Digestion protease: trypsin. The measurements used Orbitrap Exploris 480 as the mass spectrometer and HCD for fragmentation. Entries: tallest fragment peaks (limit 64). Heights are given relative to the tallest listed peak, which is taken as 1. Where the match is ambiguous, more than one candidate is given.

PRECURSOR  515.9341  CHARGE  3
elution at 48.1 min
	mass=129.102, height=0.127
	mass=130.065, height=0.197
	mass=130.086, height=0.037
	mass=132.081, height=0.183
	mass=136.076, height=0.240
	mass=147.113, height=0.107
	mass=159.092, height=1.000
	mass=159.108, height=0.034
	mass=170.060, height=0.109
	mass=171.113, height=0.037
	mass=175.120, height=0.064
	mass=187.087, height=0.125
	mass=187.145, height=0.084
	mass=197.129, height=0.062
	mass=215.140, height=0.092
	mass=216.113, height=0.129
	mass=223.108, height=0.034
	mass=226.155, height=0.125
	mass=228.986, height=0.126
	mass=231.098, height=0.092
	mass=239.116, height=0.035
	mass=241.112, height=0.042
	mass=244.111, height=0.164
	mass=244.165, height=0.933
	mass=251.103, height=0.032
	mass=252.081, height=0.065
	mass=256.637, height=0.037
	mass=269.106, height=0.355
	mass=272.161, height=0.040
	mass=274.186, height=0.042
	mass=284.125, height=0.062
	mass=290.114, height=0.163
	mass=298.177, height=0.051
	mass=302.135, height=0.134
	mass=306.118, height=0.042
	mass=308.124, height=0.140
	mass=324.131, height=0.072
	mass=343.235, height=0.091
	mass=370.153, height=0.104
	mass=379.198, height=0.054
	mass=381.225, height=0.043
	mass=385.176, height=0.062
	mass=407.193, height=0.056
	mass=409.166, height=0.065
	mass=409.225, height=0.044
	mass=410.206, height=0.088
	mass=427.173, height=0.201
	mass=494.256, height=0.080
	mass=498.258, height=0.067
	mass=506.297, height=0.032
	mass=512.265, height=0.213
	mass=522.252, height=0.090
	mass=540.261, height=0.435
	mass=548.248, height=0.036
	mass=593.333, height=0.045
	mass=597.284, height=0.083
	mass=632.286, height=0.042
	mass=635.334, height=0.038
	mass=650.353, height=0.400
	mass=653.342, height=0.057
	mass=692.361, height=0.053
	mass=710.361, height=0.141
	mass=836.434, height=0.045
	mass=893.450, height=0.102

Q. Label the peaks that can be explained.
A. y1 +K = 147.113 | y2 +P = 244.165 | y3 +V = 343.235 | y4 +Y = 506.297 | y5 +S = 593.333 | y6 +G = 650.353 | y7 +W = 836.434 | y8 +G = 893.450 | b2 +MH = 269.106 | b3 +T = 370.153 | b4 +G = 427.173 | b5 +I = 540.261 | b6 +I = 653.342 | b7 +G = 710.361 | y1-H2O = 129.102 | y1-NH3 = 130.086 | y2-H2O = 226.155 | y7-NH3^2 = 410.206 | b4-H2O = 409.166 | b5-H2O = 522.252 | b6-H2O = 635.334 | b7-H2O = 692.361 | a2 = 241.112 | a5 = 512.265 | int(GI) = 171.113 | int(VP) = 197.129 | int(SY-CO) = 223.108 | int(SY) = 251.103 | int(TGI) = 272.161 | int(GSY-H2O) = 290.114 | int(GSY) = 308.124 | int(GSYV) = 407.193 | Y immonium = 136.076 | W immonium = 159.092

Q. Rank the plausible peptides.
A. MHTGIIGWGSYVPK
P(correct): 99%

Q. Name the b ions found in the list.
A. b2, b3, b4, b5, b6 and b7.

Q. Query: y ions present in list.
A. y1, y2, y3, y4, y5, y6, y7 and y8.

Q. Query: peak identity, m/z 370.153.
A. m/z 370.153 is due to b3, that is, the first 3 residues (MHT), charge 1+.

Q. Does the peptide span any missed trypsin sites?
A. Count: 0.